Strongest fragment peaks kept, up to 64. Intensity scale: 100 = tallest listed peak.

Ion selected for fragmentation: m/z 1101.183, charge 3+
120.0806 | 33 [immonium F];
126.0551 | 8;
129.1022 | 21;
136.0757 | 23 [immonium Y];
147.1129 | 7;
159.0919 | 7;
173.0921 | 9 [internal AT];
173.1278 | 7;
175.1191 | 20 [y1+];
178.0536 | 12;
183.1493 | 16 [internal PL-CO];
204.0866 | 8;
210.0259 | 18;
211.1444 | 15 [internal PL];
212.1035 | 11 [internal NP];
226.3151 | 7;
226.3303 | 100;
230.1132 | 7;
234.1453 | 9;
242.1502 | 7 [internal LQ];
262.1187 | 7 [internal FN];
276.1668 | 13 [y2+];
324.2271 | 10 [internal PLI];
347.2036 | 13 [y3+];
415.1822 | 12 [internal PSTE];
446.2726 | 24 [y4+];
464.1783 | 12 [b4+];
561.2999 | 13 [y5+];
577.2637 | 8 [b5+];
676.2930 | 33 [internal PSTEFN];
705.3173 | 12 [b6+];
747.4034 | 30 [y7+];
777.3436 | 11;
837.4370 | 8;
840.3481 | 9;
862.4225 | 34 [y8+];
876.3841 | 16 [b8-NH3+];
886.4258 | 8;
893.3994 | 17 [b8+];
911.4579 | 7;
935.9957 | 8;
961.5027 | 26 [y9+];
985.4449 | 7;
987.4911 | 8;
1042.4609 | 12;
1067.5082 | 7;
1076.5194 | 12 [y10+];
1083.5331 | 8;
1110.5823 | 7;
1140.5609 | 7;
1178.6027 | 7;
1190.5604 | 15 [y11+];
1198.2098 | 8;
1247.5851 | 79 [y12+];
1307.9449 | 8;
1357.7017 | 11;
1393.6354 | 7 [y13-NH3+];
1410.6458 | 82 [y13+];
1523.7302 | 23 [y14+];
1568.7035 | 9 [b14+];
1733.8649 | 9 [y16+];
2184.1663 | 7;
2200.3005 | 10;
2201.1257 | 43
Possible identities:
#1 FSNDLQSTPSTEFNPLIYGNDVDSVDVATR (confidence 0.99)
Formula: C143H217N37O53
Explained intensity: 61%
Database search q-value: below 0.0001
Source protein: MAP kinase-activating death domain protein (Madd, O08873)
Organism: Rattus norvegicus

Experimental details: The sample is from Rattus norvegicus. Sample conditions: strain: Brown Norway; material: visual cortex; treatment: orchiectomy. Enzyme used for proteolysis: trypsin. The measurements were made on Orbitrap Exploris 480.